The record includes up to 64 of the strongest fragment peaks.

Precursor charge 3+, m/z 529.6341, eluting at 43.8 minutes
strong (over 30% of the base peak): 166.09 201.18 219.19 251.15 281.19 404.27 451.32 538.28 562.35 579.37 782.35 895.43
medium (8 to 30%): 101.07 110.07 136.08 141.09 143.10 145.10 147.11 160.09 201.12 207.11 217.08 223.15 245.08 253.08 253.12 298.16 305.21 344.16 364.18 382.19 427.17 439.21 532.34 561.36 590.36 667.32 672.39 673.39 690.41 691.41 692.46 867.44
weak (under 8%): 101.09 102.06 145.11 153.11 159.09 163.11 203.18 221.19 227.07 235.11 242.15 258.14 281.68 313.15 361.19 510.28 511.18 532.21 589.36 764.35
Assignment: HLMGVEDLLQK[iTRAQ8plex] (almost certain)
Modified residues: an iTRAQ 8-plex tag on K11
Molecular formula: C63[13C]7H119N18[15N]O20S
Calculated mass: 1585.8805 Da
Precursor error: +0.0 ppm
Share of listed intensity explained: 53%
Protein: Spectrin beta chain (C7M84_024728, A0A423U089)
Protein positions: 552-562
Taxon: Penaeus vannamei
Measured neutral mass: 1585.880 Da
Residues whose order the peaks leave open: H1-L2
Peaks accounted for: 451.32 y1 +K[iTRAQ8plex]; 579.37 y2 +Q; 692.46 y3 +L; 251.15 b2 +HL; 382.19 b3 +M; 439.21 b4 +G; 538.28 b5 +V; 667.32 b6 +E; 782.35 b7 +D; 895.43 b8 +L; 561.36 y2-H2O; 562.35 y2-NH3; 364.18 b3-H2O; 223.15 a2; 510.28 a5; 867.44 a8; 217.08 ED-CO internal; 227.07 ED-H2O internal; 242.15 LQ internal; 245.08 ED internal; 101.07 Q immonium; 102.06 E immonium; 110.07 H immonium

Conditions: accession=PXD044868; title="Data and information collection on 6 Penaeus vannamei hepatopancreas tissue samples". Sample: Penaeus vannamei. Conditions of this sample: material: hepatopancreas; treatment: white spot syndrome virus infection; time: 12 h post infection. Enzyme used for proteolysis: trypsin. The experiment used Q Exactive HF as its mass spectrometer.